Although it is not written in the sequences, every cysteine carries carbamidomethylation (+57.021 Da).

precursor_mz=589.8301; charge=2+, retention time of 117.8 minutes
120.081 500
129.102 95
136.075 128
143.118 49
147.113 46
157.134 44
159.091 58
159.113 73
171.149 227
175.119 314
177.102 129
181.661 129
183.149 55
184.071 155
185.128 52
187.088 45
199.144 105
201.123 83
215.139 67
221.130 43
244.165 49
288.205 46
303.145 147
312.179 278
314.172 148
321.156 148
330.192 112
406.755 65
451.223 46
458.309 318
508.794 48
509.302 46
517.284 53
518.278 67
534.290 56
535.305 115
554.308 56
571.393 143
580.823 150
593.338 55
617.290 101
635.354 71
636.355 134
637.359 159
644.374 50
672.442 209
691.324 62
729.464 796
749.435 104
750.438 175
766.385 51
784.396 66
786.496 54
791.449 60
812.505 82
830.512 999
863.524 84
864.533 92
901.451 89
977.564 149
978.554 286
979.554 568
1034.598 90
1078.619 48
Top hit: GSGFTGTLGLLR
P(correct): 0.99
Modified residues: none | Share of listed intensity explained: 44% | Bonds covered: 8 of 11 | Source protein: Multidrug efflux system permease protein Rv1217c (Rv1217c, O05318) | Protein's organism: Mycobacterium tuberculosis
Peak annotations: F immonium at 120.081 | y1 at 175.119 | b3-H2O at 184.071 | int TL at 215.139 | y2 at 288.205 | y8-H2O^2+ at 406.755 | y4 at 458.309 | y10-H2O^2+ at 508.794 | y5 at 571.393 | prec-H2O^2+ at 580.823 | y6 at 672.442 | y7 at 729.464 | y8-H2O at 812.505 | y8 at 830.512 | y10 at 1034.598

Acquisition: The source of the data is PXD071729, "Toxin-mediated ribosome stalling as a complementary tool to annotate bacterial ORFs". The biological source of the sample is Mycobacterium tuberculosis H37Rv. Digestion: trypsin. MS/MS acquired on Orbitrap Eclipse.